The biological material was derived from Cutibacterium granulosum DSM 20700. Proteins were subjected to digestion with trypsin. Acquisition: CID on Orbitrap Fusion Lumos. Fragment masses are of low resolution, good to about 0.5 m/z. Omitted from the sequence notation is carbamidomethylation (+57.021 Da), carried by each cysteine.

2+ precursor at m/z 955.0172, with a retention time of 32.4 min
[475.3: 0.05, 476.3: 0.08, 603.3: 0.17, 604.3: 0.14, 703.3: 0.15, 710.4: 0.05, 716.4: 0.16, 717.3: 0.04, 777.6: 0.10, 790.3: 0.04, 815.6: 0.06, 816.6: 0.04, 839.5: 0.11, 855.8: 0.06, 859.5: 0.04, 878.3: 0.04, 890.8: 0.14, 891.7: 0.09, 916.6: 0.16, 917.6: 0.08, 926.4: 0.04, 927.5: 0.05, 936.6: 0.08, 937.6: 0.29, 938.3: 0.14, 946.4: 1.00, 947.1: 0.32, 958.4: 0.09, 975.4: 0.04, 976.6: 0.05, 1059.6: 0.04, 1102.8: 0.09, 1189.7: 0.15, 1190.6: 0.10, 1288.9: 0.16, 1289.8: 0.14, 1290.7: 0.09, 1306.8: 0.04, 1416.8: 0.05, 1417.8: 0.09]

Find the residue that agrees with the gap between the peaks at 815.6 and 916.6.
The separation is 101.0, consistent with threonine (T) at residue mass 101.0.

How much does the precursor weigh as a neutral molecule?
1908.020 Da, from (m/z − 1.00728) × 2.

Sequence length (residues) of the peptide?
The peptide has 20 residues.

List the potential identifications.
QAGVHQVSSVTVLGAGATAR (confident, 99%)

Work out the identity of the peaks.
m/z 476.3: b(5)-NH3
m/z 603.3: y(7) or b(6)-H2O
m/z 703.3: b(7)-NH3
m/z 716.4: y(8)
m/z 717.3: y(8) iso1
m/z 777.6: y(16) 2+
m/z 790.3: b(8)-NH3
m/z 815.6: y(9)
m/z 816.6: y(9) iso1
m/z 855.8: y(18) 2+
m/z 916.6: y(10)
m/z 917.6: y(10) iso1
m/z 946.4: precursor-H2O 2+
m/z 975.4: b(10)-H2O
m/z 976.6: b(10)-NH3
m/z 1102.8: y(12)
m/z 1189.7: y(13)
m/z 1190.6: y(13) iso1
m/z 1288.9: y(14)
m/z 1306.8: b(13)
m/z 1417.8: b(15)-NH3

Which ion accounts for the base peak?
The annotation at m/z 946.4 is precursor-H2O 2+, which stands for the whole peptide after loss of water.

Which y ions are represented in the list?
y8, y9, y10, y12, y13, y14, y16 and y18.

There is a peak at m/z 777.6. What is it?
Peak m/z 777.6 -> y(16) 2+: the last 16 residues (HQVSSVTVLGAGATAR), charge 2+.

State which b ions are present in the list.
b13.